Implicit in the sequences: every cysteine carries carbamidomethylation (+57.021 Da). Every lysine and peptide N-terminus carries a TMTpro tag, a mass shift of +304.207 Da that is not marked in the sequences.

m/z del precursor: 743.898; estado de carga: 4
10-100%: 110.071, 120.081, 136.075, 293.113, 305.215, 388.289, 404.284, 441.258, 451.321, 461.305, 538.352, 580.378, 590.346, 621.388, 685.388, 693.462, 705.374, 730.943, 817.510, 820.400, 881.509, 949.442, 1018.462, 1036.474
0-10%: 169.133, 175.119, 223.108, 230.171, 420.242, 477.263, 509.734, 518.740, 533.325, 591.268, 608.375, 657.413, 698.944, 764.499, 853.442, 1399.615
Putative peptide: DGIDDESYEAIFKPVM[+15.9949]SK
Match confidence: 99%
Mods: oxidation on M16; Monoisotopic mass: 2971.5670 Da; Share of listed intensity explained: 79%; Cleavages seen: 14 of 17; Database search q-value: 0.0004; Neutral mass: 2971.563 Da; Residues the ladder does not order: Y8-A10, P14-V15
Annotation:
F immonium 120.081
Y immonium 136.075
YE internal 293.113
whole tag 305.215
b1 420.242
y5++ 441.258
y1 451.321
b2 477.263
y2 538.352
FK internal 580.378
b3 590.346
y3-CH4SO 621.388
y6++ 657.413
y3 685.388
IFK internal 693.462
y7-CH4SO++ 698.944
b4 705.374
y7++ 730.943
AIFK internal 764.499
y5-CH4SO 817.510
b5 820.400
y5 881.509
b6 949.442
b7-H2O 1018.462
b7 1036.474
b10 1399.615

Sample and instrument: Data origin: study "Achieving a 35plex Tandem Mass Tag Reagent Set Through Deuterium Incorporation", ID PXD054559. The specimen is from Homo sapiens. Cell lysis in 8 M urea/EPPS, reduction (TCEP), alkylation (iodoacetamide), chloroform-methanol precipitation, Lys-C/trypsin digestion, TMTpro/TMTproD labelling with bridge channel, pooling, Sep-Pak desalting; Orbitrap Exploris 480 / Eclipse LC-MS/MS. Protease used: trypsin. The spectra were recorded with HCD fragmentation.